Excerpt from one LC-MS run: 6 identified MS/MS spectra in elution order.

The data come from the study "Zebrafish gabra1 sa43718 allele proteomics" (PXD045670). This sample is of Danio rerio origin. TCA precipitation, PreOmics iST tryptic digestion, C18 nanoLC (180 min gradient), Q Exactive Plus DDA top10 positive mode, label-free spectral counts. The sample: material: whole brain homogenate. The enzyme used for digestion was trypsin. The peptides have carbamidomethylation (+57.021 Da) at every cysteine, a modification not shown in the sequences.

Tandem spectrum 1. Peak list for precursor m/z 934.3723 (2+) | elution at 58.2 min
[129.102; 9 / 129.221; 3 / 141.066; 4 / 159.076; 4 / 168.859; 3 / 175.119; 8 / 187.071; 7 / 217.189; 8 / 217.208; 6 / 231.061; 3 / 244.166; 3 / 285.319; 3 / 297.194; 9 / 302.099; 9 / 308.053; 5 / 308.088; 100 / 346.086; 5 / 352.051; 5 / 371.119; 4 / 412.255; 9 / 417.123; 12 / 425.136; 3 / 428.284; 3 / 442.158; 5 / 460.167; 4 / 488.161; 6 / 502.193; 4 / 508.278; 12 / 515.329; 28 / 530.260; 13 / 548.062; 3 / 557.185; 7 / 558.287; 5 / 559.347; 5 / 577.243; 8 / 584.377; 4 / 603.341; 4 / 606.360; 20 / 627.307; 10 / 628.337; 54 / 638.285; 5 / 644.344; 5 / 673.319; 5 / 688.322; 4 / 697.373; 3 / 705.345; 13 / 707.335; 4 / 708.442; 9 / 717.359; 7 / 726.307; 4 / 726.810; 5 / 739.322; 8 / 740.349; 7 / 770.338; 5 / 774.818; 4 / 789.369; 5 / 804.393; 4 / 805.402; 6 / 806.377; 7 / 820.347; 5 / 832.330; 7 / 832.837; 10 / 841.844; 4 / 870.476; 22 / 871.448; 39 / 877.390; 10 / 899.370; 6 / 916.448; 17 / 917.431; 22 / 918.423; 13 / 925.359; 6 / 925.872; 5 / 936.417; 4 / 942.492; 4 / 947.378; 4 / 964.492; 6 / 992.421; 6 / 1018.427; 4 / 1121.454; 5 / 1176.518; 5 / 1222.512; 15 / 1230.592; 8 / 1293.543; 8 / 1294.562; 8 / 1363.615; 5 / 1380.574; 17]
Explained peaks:
* 577.24 = y(5)
* 705.35 = y(6)
* 877.39 = y(8)
* 992.42 = y(9)
* 1121.45 = y(10)
* 1222.51 = y(11)
* 1293.54 = y(12)
* 1380.57 = y(13)
* 726.31 = y(14)^2
* 187.07 = b(2)
* 302.10 = b(3)
* 417.12 = b(4)
* 488.16 = b(5)
* 774.82 = b(15)^2
* 832.33 = b(16)^2
* 688.32 = y(6)-NH3
* 832.84 = y(16)-NH3^2
* 557.19 = b(6)-H2O
* 159.08 = a(2)
* 460.17 = a(5)
* 925.36 = precursor-H2O^2
* 925.87 = precursor-NH3^2
* 346.09 = int(DDD)
* 726.81 = y(14)^2+i
Plausible peptides:
1. ADDDASATEDGDKKEDGE [secure]
Elemental formula: C71H110N20O39; Intensity explained: 23%; Protein: Non-histone chromosomal protein HMG-like (hmgn1b, A0A0R4IBX9); Neutral mass: 1866.730 Da; Order taken from the database: A1-D2, G11-D12, K14-E15, G17-E18

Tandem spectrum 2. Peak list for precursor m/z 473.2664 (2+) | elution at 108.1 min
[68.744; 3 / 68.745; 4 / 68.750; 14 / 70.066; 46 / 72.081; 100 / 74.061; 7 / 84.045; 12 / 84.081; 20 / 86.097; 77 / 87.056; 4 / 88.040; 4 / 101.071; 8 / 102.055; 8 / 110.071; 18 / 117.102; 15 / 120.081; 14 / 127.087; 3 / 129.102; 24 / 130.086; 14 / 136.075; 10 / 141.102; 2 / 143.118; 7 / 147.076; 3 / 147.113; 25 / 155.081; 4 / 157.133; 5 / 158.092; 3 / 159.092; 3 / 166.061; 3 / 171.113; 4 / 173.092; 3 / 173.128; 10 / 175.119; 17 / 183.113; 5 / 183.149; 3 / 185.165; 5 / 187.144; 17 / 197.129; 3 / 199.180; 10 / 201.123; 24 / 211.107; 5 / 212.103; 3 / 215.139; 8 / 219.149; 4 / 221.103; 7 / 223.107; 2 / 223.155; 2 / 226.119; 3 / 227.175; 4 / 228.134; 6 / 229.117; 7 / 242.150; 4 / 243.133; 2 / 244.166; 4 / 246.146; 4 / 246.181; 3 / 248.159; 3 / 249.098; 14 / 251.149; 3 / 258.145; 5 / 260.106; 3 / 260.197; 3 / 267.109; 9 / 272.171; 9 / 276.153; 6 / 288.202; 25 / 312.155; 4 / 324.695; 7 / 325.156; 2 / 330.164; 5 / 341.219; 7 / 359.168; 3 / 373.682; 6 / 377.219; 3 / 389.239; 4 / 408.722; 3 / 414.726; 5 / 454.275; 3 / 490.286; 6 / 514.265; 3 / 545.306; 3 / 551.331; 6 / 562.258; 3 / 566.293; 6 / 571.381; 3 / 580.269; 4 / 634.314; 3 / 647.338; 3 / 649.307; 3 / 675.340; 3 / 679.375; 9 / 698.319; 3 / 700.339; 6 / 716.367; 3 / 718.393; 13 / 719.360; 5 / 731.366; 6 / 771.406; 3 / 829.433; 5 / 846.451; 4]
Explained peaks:
* 147.11 = y(1)
* 276.15 = y(2)
* 389.24 = y(3)
* 490.29 = y(4)
* 718.39 = y(6)
* 846.45 = y(7)
* 228.13 = b(2)
* 129.10 = y(1)-H2O
* 130.09 = y(1)-NH3
* 258.15 = y(2)-H2O
* 829.43 = y(7)-NH3
* 414.73 = y(7)-H2O^2
* 211.11 = b(2)-NH3
* 325.16 = b(3)-H2O
* 312.16 = int(DLT-H2O)
* 330.16 = int(DLT)
* 72.08 = V immonium
* 74.06 = T immonium
* 84.05 = E-H2O immonium
* 84.08 = K-NH3 immonium
* 86.10 = L/I immonium
* 88.04 = D immonium
* 101.07 = Q immonium
* 102.06 = E immonium
Plausible peptides:
1. VQDLTLEK [secure]
Elemental formula: C41H72N10O15; Intensity explained: 43%; Protein: Aspartate--tRNA ligase, cytoplasmic (dars1, A0AUR8); Neutral mass: 944.518 Da; Order taken from the database: D3-L4

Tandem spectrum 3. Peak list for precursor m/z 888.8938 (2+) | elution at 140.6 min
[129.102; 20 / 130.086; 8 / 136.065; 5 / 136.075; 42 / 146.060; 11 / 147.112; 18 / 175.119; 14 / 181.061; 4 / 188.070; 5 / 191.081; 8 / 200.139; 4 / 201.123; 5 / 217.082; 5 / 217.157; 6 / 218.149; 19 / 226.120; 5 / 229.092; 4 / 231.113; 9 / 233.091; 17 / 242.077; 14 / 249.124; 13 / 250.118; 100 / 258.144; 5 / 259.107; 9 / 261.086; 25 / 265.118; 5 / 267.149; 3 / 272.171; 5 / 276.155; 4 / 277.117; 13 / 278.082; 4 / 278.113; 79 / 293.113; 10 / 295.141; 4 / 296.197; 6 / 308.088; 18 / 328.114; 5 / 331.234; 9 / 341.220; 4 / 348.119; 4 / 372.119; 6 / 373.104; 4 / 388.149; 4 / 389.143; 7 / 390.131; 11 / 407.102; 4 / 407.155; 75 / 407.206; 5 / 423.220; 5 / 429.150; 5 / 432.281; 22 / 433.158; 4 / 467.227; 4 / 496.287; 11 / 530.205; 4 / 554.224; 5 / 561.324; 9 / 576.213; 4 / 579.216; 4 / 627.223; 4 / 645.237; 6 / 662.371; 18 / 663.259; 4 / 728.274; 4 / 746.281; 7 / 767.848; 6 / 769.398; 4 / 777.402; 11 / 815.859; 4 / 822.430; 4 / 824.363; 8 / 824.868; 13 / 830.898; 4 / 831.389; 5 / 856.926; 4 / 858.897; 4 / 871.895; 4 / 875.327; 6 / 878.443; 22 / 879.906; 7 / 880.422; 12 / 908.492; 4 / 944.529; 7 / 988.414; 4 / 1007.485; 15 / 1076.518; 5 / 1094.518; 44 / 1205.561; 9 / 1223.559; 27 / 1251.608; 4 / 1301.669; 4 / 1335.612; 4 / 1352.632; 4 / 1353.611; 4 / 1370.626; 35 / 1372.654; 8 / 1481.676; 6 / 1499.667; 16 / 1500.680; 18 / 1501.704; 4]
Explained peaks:
* 147.11 = y(1)
* 218.15 = y(2)
* 331.23 = y(3)
* 432.28 = y(4)
* 561.32 = y(5)
* 662.37 = y(6)
* 777.40 = y(7)
* 878.44 = y(8)
* 1007.49 = y(9)
* 1094.52 = y(10)
* 1223.56 = y(11)
* 1370.63 = y(12)
* 1499.67 = y(13)
* 278.11 = b(2)
* 407.16 = b(3)
* 554.22 = b(4)
* 129.10 = y(1)-H2O
* 130.09 = y(1)-NH3
* 200.14 = y(2)-H2O
* 201.12 = y(2)-NH3
* 1353.61 = y(12)-NH3
* 261.09 = b(2)-NH3
* 389.14 = b(3)-H2O
* 390.13 = b(3)-NH3
* 250.12 = a(2)
* 217.08 = int(ES)
* 249.12 = int(EF-CO)
* 259.11 = int(EF-H2O)
* 265.12 = int(YE-CO)
* 277.12 = int(EF)
* 293.11 = int(YE)
* 433.16 = int(SETD)
* 136.08 = Y immonium
* 1500.68 = y(13)+i
Plausible peptides:
1. NYEFESETDTETIAK [secure]
Elemental formula: C76H113N17O32; Intensity explained: 65%; Protein: Glutamine--fructose-6-phosphate aminotransferase [isomerizing] 1 isoform X1 (gfpt1, A0AC58G7W6); Neutral mass: 1775.773 Da; Order taken from the database: N1-Y2

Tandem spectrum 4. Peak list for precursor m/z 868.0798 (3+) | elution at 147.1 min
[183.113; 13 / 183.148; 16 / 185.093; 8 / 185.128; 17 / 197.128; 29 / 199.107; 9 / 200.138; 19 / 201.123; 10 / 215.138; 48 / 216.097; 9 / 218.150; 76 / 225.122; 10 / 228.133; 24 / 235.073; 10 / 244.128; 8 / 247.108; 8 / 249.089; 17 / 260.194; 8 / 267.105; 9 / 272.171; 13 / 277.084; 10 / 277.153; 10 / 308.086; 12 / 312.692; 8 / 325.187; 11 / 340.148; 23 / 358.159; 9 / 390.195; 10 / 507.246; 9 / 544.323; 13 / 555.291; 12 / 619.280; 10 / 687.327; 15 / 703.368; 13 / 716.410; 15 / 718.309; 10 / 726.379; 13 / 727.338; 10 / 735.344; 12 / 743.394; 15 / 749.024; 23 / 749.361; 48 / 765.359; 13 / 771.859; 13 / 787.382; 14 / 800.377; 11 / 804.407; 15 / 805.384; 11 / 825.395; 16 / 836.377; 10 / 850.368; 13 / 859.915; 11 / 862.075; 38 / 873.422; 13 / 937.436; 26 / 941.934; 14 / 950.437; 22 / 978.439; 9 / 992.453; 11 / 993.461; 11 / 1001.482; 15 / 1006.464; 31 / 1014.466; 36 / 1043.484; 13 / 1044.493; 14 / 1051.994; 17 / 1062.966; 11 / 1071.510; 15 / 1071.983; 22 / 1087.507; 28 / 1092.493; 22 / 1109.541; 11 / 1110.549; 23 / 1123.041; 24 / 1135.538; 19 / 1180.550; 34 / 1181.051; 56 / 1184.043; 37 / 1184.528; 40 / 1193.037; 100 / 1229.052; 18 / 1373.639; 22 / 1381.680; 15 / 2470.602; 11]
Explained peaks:
* 218.15 = y(2)
* 703.37 = y(6)
* 743.39 = y(12)^2
* 1001.48 = y(16)^2
* 1051.99 = y(17)^2
* 1087.51 = y(18)^2
* 1123.04 = y(19)^2
* 749.02 = y(19)^3
* 1180.55 = y(20)^2
* 358.16 = b(3)
* 950.44 = b(16)^2
* 1071.51 = b(18)^2
* 1135.54 = b(19)^2
* 1193.04 = b(20)^2
* 200.14 = y(2)-H2O
* 201.12 = y(2)-NH3
* 800.38 = y(7)-H2O
* 992.45 = y(16)-H2O^2
* 1043.48 = y(17)-NH3^2
* 225.12 = b(2)-H2O
* 340.15 = b(3)-H2O
* 941.93 = b(16)-NH3^2
* 1006.46 = b(17)-NH3^2
* 1184.04 = b(20)-H2O^2
* 1184.53 = b(20)-NH3^2
* 215.14 = a(2)
* 862.08 = precursor-H2O^3
* 228.13 = int(LN)
* 244.13 = int(AAT)
* 749.36 = y(19)^3+i
* 1181.05 = y(20)^2+i
Plausible peptides:
1. ELDAATEEEERQRLNDELQDAK [probable]
Elemental formula: C105H172N32O45; Intensity explained: 54%; Protein: Eukaryotic translation initiation factor 4 gamma 1a isoform X1 (eif4g1a, A0A8M3B020); Neutral mass: 2601.218 Da; Order taken from the database: E1-L2, R11-D16, E17-L18, A21-K22

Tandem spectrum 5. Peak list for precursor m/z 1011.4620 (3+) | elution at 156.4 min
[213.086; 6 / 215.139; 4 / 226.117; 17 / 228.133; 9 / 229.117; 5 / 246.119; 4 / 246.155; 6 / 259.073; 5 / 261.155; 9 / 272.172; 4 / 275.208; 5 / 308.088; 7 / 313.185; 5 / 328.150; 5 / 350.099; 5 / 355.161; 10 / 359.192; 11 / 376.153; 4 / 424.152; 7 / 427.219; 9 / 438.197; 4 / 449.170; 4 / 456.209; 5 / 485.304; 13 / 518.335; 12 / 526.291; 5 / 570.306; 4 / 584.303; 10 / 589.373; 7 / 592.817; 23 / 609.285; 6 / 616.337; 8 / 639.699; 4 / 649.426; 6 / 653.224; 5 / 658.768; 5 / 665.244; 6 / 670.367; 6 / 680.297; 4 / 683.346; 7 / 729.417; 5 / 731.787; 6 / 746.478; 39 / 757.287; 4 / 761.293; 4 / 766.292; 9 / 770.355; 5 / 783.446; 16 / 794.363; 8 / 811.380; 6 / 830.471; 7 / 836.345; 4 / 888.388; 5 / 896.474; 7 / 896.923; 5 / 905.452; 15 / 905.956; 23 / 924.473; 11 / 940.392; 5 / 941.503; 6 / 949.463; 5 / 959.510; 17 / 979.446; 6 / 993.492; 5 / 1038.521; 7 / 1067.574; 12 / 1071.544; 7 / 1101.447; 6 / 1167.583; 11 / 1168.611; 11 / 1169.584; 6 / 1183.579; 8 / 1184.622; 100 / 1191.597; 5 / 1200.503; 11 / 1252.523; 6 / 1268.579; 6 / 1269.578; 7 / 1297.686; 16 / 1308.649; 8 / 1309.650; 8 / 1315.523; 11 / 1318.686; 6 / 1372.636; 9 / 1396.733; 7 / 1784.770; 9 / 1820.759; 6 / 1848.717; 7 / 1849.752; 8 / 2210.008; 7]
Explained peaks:
* 261.16 = y(2)
* 616.34 = y(5)
* 729.42 = y(6)
* 830.47 = y(7)
* 959.51 = y(8)
* 1184.62 = y(10)
* 592.82 = y(10)^2
* 1297.69 = y(11)
* 229.12 = b(2)
* 376.15 = b(3)
* 1101.45 = b(10)
* 1200.50 = b(11)
* 1315.52 = b(12)
* 731.79 = b(13)^2
* 1848.72 = b(16)
* 941.50 = y(8)-H2O
* 1167.58 = y(10)-NH3
* 584.30 = y(10)-NH3^2
* 766.29 = b(14)-H2O^2
* 1820.76 = a(16)
* 350.10 = int(DM[Oxidation]S)
* 355.16 = int(PQE)
* 449.17 = int(VDM[Oxidation]S)
* 456.21 = int(PQET)
Plausible peptides:
1. VEM[Oxidation]GTSNHNDVDM[Oxidation]SWIPQETLNQINK [secure]
Elemental formula: C126H198N36O47S2; Intensity explained: 37%; Protein: Translocon-associated protein subunit alpha (ssr1, Q8AWW3); Neutral mass: 3031.364 Da; Order taken from the database: V1-E2, G4-D10, S14-W15, P17-Q18, N22-I24, N25-K26

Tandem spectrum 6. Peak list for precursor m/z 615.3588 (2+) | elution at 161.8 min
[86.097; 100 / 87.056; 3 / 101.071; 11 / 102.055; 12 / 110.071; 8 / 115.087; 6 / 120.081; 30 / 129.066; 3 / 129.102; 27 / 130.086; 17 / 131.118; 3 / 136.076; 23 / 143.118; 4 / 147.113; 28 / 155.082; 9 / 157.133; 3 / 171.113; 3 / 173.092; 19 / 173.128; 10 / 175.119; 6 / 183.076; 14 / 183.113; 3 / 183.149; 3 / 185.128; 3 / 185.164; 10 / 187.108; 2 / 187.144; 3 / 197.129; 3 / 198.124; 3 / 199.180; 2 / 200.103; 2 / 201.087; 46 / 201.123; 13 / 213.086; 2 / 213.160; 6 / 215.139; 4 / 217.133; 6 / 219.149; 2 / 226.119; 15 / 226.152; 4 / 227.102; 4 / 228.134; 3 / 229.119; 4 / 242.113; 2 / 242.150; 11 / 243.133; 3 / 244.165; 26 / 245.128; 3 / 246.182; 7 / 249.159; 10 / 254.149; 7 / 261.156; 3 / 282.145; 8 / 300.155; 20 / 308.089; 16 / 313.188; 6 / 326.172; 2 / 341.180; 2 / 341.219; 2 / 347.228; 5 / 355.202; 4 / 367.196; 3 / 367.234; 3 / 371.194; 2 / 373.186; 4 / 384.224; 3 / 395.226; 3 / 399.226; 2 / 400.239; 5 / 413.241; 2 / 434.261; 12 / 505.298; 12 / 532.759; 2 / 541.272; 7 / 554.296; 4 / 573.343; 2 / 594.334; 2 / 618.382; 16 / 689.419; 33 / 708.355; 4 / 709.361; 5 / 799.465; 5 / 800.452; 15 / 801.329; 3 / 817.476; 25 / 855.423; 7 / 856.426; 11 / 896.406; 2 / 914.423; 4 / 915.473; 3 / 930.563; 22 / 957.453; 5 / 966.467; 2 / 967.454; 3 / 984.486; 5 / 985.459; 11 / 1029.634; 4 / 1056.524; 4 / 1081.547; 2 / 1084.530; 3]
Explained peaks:
* 147.11 = y(1)
* 246.18 = y(2)
* 347.23 = y(3)
* 434.26 = y(4)
* 505.30 = y(5)
* 618.38 = y(6)
* 689.42 = y(7)
* 817.48 = y(8)
* 930.56 = y(9)
* 1029.63 = y(10)
* 201.09 = b(2)
* 300.16 = b(3)
* 413.24 = b(4)
* 129.10 = y(1)-H2O
* 130.09 = y(1)-NH3
* 799.47 = y(8)-H2O
* 800.45 = y(8)-NH3
* 400.24 = y(8)-H2O^2
* 183.08 = b(2)-H2O
* 282.15 = b(3)-H2O
* 395.23 = b(4)-H2O
* 102.06 = a(1)
* 173.09 = a(2)
* 143.12 = int(AV-CO)
* 157.13 = int(AL-CO)
* 171.11 = int(AV)
* 173.13 = int(TV-CO)
* 183.11 = int(TV-H2O)
* 185.13 = int(AL)
* 185.16 = int(VL-CO)
* 200.10 = int(QA)
* 201.12 = int(TV)
* 213.16 = int(VL)
* 242.15 = int(LQ)
* 313.19 = int(LQA)
* 341.22 = int(VLQ)
* 384.22 = int(QALA)
* 86.10 = L/I immonium
* 101.07 = Q immonium
Plausible peptides:
1. EAVLQALASTVK [secure]
Elemental formula: C54H96N14O18; Intensity explained: 62%; Protein: Small ribosomal subunit protein mS39 (ptcd3, Q32LU7); Neutral mass: 1228.703 Da; Order taken from the database: E1-A2